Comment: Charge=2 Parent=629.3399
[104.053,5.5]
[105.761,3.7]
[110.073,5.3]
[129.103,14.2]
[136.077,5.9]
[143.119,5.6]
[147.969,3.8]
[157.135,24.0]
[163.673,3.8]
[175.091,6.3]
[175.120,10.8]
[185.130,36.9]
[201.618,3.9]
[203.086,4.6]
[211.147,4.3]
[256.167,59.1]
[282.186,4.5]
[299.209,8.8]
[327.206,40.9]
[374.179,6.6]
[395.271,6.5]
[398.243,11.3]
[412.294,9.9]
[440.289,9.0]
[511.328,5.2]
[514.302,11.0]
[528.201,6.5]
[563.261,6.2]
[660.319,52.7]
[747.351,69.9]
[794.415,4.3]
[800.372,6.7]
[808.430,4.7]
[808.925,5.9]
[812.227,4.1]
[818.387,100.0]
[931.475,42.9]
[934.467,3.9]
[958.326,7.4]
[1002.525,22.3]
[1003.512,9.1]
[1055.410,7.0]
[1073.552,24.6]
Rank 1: ALAALASPGEMAR
Confidence: secure
Mods: none | Elemental formula: C53H92N16O17S | Theoretical neutral mass: 1256.6547 Da | Intensity explained: 77% | From protein: B12-binding domain-containing radical SAM protein (C3Y92_18895, A0A4P6HPH0) | Observed mass: 1256.665 Da | Order taken from the database: A1-L2, G9-A12
Fragment annotation: [(104.05, "immonium M"), (157.14, "a(2)"), (175.09, "MA-CO internal"), (175.12, "y(1)"), (185.13, "b(2)"), (203.09, "MA internal"), (256.17, "b(3)"), (299.21, "a(4)"), (327.21, "b(4)"), (374.18, "y(7)++"), (412.29, "a(5)"), (440.29, "b(5)"), (511.33, "b(6)"), (563.26, "y(5)"), (660.32, "y(6)"), (747.35, "y(7)"), (800.37, "y(8)-H2O"), (818.39, "y(8)"), (931.48, "y(9)"), (1073.55, "y(11)")]

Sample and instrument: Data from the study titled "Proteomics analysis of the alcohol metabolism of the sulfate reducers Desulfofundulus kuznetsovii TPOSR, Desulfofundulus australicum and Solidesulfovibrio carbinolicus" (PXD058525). Conditions of this sample: material: cells; genotype: wild type; treatment: electron donor: ethanol; dose: 20 mM; medium: sulfate basal medium with cobalt and vitamin B12; time: mid-exponential phase. enzyme=trypsin. Instrument used: Orbitrap Exploris 480. Fragmentation used: HCD.